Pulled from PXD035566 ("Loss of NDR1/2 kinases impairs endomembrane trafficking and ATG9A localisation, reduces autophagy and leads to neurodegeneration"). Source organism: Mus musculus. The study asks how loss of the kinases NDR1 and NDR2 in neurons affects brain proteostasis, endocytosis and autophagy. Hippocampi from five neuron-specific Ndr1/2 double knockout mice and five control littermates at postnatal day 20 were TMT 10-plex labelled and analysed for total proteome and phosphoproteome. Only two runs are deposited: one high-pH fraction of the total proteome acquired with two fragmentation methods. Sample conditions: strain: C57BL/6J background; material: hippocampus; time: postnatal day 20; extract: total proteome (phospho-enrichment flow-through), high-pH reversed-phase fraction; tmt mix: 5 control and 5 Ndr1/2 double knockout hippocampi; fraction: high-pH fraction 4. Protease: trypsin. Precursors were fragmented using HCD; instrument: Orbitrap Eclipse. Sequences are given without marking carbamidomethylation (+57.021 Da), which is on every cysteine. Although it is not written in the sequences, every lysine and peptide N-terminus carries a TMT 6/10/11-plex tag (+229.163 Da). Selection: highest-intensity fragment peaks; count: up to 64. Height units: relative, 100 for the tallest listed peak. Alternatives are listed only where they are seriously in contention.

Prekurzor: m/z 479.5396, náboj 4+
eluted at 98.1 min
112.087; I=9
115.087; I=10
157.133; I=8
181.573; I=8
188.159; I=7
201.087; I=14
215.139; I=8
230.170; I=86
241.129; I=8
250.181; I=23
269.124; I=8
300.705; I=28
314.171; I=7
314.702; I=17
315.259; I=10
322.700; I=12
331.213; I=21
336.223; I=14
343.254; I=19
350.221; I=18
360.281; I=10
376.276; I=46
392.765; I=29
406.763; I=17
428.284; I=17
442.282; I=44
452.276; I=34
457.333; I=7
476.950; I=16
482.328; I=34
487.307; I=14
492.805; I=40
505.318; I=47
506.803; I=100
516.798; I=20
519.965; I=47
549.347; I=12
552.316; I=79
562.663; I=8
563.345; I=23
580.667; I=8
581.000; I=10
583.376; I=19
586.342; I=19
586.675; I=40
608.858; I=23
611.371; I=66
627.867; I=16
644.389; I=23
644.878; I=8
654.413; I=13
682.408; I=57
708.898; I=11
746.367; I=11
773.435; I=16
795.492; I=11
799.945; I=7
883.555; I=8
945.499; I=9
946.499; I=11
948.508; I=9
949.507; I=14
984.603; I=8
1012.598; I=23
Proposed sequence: LREAIAELEREK - 0.99
Modifications: only the fixed ones | Elemental formula: C78[13C]8H149N21[15N]2O25 | Monoisotopic mass: 1914.1304 Da | Error: -0.6 ppm | Share of listed intensity explained: 66% | Bonds covered: 11 of 11 | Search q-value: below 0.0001
Explained peaks: 376.276: y1; 505.318: y2; 331.213: y3++; 452.276: y5++; 516.798: y6++; 552.316: y7++; 608.858: y8++; 708.898: y10++; 343.254: b1; 250.181: b2++; 314.702: b3++; 350.221: b4++; 406.763: b5++; 883.555: b6; 442.282: b6++; 1012.598: b7; 506.803: b7++; 563.345: b8++; 627.867: b9++; 487.307: y2-H2O; 322.700: y3-NH3++; 773.435: y4-NH3; 482.328: b2-NH3; 611.371: b3-NH3; 682.408: b4-NH3; 795.492: b5-NH3; 315.259: a1; 984.603: a7; 201.087: EA internal; 314.171: EAI internal; 112.087: Imm-R-NH3; 230.170: whole tag